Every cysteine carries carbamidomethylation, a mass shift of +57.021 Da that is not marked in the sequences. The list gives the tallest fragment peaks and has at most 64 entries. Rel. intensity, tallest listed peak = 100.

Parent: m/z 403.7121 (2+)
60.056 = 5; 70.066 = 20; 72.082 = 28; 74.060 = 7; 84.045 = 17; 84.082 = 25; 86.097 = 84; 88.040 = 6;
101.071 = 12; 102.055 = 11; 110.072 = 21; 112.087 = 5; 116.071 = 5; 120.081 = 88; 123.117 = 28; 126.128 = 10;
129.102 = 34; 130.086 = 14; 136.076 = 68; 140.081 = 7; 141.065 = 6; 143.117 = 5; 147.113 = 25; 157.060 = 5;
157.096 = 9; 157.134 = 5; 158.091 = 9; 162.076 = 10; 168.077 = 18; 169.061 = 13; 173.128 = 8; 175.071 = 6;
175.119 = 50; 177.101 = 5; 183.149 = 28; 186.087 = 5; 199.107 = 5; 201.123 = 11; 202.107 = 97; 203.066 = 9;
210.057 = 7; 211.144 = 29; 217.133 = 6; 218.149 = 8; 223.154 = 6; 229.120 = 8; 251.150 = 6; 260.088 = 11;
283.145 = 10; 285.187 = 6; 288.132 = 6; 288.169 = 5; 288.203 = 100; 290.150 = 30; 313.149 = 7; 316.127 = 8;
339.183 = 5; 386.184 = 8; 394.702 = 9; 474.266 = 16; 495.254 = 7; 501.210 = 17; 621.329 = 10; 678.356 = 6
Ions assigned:
  175.12 y1 +R
  288.20 y2 +I
  474.27 y4 +AD
  621.33 y5 +F
  678.36 y6 +G
  186.09 b2 +QG
  168.08 b2-H2O
  169.06 b2-NH3
  316.13 b3-NH3
  386.18 b4-H2O
  501.21 b5-H2O
  101.07 a1
  158.09 a2
  394.70 precursor-H2O²⁺
  84.05 immonium Q-NH3
  86.10 immonium L/I
  88.04 immonium D
  112.09 immonium R-NH3
  120.08 immonium F
Candidate peptides:
  QGFADIR - 98%
Elemental formula: C35H55N11O11
Precursor mass error: +1.7 ppm
Matched intensity: 42%
Bonds covered: 5 of 6
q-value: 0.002
Precursor neutral mass: 805.410 Da

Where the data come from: Organisms in this study: Caenorhabditis elegans and Homo sapiens. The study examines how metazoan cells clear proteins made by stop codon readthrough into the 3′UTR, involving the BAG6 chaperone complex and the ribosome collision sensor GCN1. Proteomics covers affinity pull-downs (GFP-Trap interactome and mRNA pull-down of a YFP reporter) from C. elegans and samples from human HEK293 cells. enzyme=trypsin. Instrument: Q Exactive HF, HCD.